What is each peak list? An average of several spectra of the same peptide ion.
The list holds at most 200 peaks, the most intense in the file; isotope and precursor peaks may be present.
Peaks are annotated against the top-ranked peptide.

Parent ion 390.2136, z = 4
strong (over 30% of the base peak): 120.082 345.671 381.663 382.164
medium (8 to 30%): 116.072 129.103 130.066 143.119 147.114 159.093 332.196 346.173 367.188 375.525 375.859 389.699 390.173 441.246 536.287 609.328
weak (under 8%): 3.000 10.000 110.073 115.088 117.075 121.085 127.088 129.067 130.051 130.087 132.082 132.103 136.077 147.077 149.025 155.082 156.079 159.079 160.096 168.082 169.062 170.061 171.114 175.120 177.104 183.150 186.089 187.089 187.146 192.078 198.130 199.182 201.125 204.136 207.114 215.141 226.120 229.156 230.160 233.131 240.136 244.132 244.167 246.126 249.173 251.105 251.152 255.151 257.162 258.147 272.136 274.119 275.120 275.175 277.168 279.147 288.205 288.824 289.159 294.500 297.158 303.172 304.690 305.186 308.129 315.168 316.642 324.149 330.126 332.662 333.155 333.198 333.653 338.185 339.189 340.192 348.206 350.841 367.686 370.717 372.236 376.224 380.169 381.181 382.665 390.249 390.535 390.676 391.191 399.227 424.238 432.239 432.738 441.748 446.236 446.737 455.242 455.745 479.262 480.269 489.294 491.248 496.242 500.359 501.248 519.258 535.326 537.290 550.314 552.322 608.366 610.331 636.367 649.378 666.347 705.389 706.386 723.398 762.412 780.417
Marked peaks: 147.11 -> y1, 275.18 -> y2, 332.20 -> y3, 479.26 -> y4, 240.14 -> y4++, 536.29 -> y5, 649.38 -> y6, 489.29 -> b4, 636.37 -> b5, 723.40 -> b6, 455.24 -> b7++, 129.10 -> y1-H2O, 130.09 -> y1-NH3, 257.16 -> y2-H2O, 258.15 -> y2-NH3, 315.17 -> y3-NH3, 519.26 -> y5-NH3, 705.39 -> b6-H2O, 446.24 -> b7-H2O++, 608.37 -> a5, 333.16 -> internal FGQ, 120.08 -> imm. F, 159.09 -> imm. W, 121.09 -> imm. F iso1, 160.10 -> imm. W iso1, 333.20 -> y3 iso1, 455.75 -> b7++ iso1, 480.27 -> y4 iso1, 537.29 -> y5 iso1, 706.39 -> b6-H2O iso1
Proposed peptide: KRGFFSWLGFGQK [0.99]
Formula: C76H108N20O16
Protein: Signal recognition particle receptor FtsY (ftsY, P10121)
Protein positions: 6-18
Protein's organism: Escherichia coli
Stretches of unproven order: K1-F4

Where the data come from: The sample was sourced from Escherichia coli. Fragmentation: HCD.